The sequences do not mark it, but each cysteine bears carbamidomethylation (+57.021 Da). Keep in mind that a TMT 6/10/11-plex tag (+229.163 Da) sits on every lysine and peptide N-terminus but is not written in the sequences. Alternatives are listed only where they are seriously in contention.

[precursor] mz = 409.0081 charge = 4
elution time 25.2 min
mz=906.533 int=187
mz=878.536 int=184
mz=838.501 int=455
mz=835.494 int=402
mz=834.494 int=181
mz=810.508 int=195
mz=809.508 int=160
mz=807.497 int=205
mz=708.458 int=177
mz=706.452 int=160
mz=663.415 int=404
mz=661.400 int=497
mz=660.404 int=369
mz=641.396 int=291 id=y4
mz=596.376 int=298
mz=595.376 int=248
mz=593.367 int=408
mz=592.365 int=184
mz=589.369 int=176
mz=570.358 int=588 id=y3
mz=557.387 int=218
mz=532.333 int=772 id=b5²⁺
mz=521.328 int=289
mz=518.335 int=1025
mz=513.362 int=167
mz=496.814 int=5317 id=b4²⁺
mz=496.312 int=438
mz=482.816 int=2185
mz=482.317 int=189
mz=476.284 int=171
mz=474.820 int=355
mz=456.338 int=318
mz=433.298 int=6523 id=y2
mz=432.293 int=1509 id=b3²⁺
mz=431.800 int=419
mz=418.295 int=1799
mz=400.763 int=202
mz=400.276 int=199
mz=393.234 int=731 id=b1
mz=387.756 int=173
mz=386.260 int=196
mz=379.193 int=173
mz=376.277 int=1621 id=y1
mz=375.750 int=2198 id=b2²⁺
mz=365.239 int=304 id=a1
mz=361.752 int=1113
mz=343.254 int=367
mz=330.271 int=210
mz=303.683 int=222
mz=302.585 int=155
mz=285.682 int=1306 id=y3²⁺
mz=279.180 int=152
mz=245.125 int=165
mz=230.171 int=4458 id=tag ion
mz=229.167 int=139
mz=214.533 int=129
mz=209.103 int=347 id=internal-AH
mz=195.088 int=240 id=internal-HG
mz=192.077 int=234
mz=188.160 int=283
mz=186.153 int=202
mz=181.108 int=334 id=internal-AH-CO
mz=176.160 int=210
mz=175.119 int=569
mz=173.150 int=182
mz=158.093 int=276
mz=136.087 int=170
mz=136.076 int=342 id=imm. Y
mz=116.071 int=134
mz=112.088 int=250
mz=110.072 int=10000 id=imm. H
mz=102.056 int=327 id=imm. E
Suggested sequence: YKIEAHGK, 0.99
Modified residues: only the fixed ones; Molecular formula: C67[13C]12H128N15[15N]3O18; Error: +4.0 ppm; Share of listed intensity explained: 67%; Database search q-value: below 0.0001; From protein: Titin (Ttn, A2ASS6); Species: Mus musculus; Observed mass: 1632.003 Da

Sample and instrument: The sample was sourced from Mus musculus. Sample details: material: skeletal muscle. The peptides result from digestion with trypsin. The mass spectrometer was Q Exactive HF.